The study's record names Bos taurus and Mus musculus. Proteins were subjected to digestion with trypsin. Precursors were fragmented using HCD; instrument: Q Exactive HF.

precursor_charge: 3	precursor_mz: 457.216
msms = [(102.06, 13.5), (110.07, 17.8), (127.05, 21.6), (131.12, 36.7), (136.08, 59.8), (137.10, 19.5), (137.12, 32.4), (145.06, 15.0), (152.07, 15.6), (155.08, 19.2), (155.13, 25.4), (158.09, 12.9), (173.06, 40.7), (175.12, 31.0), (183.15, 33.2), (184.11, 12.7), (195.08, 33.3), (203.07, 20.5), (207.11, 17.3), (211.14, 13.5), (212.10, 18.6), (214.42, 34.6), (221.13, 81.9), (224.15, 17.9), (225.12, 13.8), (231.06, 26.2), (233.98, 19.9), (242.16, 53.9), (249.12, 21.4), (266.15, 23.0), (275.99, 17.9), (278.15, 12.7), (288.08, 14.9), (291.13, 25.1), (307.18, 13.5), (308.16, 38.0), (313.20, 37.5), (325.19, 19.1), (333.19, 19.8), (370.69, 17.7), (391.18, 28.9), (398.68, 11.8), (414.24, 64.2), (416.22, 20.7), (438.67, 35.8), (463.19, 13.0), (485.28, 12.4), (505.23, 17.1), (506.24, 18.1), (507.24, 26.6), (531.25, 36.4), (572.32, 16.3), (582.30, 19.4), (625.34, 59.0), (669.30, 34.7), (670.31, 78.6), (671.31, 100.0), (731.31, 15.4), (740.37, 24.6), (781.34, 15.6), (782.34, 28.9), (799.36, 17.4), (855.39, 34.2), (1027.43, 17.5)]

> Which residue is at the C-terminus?
Lysine, i.e. K.

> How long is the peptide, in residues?
Length: 14 residues.

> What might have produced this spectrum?
NPLGDDDASATASK(+8)
Certainty: very strong
Close rivals: none

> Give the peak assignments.
y1 155.13
y2 242.16
y3 313.20
y4 414.24
y5 485.28
y6 572.32
b2 212.10
b3 325.19
y1-H2O 137.12
y2-H2O 224.15
y6-NH3++ 278.15
y7-H2O 625.34
y8-H2O 740.37
y8-H2O++ 370.69
y9-H2O 855.39
y11-H2O 1027.43
b2-NH3 195.08
b3-H2O 307.18
b3-NH3 308.16
a2 184.11
internal GDD 288.08

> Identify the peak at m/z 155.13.
The peak at m/z 155.13 comes from y1, that is, the last residue (K), charge 1+.

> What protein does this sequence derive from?
Rhodopsin (Rho, P15409, Mus musculus), residues 326 to 339.

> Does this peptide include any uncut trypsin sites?
Zero.